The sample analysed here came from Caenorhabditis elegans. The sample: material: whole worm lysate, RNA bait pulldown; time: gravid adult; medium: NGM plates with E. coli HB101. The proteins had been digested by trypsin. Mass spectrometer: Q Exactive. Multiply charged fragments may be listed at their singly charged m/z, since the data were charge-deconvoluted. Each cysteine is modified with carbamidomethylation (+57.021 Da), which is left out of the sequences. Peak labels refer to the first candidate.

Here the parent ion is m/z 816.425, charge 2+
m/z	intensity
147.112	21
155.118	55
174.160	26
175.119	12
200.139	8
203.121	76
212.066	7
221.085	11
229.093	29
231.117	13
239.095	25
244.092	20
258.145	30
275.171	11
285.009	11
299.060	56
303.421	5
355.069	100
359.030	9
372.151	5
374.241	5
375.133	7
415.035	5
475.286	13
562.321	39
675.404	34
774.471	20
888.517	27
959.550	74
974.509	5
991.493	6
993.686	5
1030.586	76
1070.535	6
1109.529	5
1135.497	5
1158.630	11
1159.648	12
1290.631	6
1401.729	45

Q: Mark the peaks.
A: 147.112 y1 +K; 275.171 y2 +Q; 374.241 y3 +V; 475.286 y4 +T; 562.321 y5 +S; 675.404 y6 +L; 774.471 y7 +V; 888.517 y8 +N; 959.550 y9 +A; 1030.586 y10 +A; 1158.630 y11 +Q; 1401.729 y14 +GGE; 231.117 b2 +VM; 1070.535 b11; 258.145 y2-NH3; 203.121 a2; 244.092 internal-GGE; 372.151 internal-GGEQ; 375.133 internal-MGGE

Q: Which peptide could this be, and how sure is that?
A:
- VMGGEQAANVLSTVQK, very strong, 99%